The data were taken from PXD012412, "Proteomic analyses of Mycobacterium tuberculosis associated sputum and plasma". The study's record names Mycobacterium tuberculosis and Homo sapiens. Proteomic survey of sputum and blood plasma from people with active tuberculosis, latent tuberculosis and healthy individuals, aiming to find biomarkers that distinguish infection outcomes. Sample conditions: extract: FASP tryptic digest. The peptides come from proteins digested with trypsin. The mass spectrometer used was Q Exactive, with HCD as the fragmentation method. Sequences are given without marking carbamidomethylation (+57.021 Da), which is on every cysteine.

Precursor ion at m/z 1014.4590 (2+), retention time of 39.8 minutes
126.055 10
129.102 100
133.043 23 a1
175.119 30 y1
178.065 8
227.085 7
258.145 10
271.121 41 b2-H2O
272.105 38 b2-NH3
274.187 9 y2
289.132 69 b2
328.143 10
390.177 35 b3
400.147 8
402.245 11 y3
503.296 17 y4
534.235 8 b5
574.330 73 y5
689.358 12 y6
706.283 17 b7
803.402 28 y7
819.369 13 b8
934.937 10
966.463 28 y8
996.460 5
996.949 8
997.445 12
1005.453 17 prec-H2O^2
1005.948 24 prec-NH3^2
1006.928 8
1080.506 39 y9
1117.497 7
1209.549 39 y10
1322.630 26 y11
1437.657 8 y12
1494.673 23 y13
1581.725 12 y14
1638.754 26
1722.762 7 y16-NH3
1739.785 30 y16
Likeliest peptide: CKTGSGDIENYNDATQVR - 99%
PTMs: only the fixed ones; Precursor mass error: +1.0 ppm; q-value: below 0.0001